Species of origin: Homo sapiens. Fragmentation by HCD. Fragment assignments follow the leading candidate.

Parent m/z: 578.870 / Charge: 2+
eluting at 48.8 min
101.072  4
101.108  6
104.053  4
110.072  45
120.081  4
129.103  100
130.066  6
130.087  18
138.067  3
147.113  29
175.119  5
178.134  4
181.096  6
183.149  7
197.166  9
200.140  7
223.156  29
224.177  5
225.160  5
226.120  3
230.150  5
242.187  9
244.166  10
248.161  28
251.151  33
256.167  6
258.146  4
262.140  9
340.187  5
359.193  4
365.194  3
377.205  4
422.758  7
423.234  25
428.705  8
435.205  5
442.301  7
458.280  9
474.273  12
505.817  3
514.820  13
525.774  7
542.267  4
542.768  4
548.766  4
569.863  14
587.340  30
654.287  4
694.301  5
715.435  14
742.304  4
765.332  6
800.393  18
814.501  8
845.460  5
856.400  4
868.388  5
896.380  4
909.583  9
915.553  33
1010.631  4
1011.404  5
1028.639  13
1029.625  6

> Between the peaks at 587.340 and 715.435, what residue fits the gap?
The difference is 128.095, which corresponds to lysine (K), residue mass 128.095.

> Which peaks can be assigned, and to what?
147.11 is y1, 248.16 is y2, 377.21 is y3, 587.34 is y5, 715.44 is y6, 814.50 is y7, 915.55 is y8, 458.28 is y8(2+), 1028.64 is y9, 514.82 is y9(2+), 242.19 is b2, 442.30 is b4, 909.58 is b8, 1010.63 is b9, 505.82 is b9(2+), 129.10 is y1-H2O, 130.09 is y1-NH3, 230.15 is y2-H2O, 359.19 is y3-H2O, 224.18 is b2-H2O, 225.16 is b2-NH3, 101.11 is a1, 569.86 is p-H2O(2+), 340.19 is internal PIE

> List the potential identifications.
1) KLTVKPIETK	99%

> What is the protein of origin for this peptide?
PSME3-interacting protein (PSME3IP1, Q9GZU8), residues 135 to 144.

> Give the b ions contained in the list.
b2, b4, b8 and b9.

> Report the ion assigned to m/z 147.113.
Ion y1 is the peak at m/z 147.113: the last residue (K), charge 1+.

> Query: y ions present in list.
y1, y2, y3, y5, y6, y7, y8 and y9.